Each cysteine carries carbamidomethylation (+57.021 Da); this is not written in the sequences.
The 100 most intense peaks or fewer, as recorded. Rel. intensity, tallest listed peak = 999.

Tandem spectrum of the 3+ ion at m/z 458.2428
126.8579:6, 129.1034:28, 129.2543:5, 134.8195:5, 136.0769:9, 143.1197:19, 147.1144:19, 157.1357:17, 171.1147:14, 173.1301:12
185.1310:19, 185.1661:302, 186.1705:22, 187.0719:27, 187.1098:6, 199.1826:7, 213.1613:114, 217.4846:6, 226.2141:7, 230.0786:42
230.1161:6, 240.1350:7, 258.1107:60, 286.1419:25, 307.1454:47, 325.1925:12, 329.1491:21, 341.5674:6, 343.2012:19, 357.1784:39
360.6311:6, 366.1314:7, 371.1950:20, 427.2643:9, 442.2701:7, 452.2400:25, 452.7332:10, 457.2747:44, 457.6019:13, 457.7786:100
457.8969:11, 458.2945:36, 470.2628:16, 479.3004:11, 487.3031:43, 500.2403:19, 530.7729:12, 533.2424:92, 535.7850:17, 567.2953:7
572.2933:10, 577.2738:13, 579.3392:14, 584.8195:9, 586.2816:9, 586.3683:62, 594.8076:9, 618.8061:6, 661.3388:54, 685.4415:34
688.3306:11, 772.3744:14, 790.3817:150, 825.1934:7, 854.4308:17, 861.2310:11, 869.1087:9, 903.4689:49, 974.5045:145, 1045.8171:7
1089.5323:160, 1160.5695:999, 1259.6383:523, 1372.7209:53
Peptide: IVADAIEKPECK [99%]
Modifications: only the fixed ones
Formula: C59H101N15O20S
Precursor mass error: -0.2 ppm
Share of listed intensity explained: 80%
Bonds covered: 10 of 11
Observed mass: 1371.707 Da
Order not fixed by the main ion series: P9-E10
Explained peaks:
129.1034,y1-H2O
143.1197,internal VA-CO
147.1144,y1
157.1357,internal AI-CO
171.1147,internal VA
185.1310,internal AI
185.1661,a2
186.1705,a2 isotope
187.0719,internal AD
213.1613,b2
258.1107,internal ADA
286.1419,internal VAD
307.1454,y2
357.1784,internal VADA
371.1950,internal ADAI
442.2701,a5
452.2400,y7++
470.2628,b5
533.2424,y4
661.3388,y5
772.3744,y6-H2O
790.3817,y6
903.4689,y7
974.5045,y8
1089.5323,y9
1160.5695,y10
1259.6383,y11
1372.7209,precursor

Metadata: The sample under study is from Diplonema papillatum. The sample: strain: ATCC 50162; material: cells; medium: ocean salt medium with 1% horse serum and 0.04% yeast extract; time: late exponential phase. The proteins underwent trypsin digestion. Note that the instrument was LTQ Orbitrap Elite. The peak lists were processed by MaxQuant, which moves fragments of known charge to their 1+ m/z.